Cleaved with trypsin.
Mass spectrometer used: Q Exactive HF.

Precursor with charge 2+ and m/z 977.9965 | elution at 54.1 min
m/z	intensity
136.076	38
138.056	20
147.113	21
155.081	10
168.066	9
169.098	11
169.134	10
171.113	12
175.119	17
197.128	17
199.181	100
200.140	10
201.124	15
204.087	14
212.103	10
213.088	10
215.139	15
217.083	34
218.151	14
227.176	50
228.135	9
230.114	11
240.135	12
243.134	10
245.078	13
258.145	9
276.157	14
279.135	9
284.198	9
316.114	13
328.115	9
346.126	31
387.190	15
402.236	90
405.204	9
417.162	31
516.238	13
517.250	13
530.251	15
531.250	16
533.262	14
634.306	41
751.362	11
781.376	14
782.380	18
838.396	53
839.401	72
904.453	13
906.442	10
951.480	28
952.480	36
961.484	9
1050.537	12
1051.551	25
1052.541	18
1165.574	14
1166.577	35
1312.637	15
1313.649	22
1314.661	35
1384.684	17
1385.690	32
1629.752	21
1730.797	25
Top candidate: LITDEAFDVLGFTQEEK [almost certain, 99%]
Matched intensity: 40%
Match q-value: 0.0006
Cleavage: one end was not made by the enzyme
Order not fixed by the main ion series: T3-A6
Peaks accounted for: y_1 (147.113); a_2 (199.181); b_2 (227.176); y_2-H2O (258.145); y_2 (276.157); int. DEA (316.114); int. TDE-H2O (328.115); int. TDE (346.126); y_3-H2O (387.190); y_3 (405.204); int. TDEA (417.162); y_4 (533.262); y_5 (634.306); y_6 (781.376); y_7 (838.396); y_8 (951.480); y_9 (1050.537); y_10 (1165.574); y_11 (1312.637); y_11 iso1 (1313.649); y_11 iso2 (1314.661)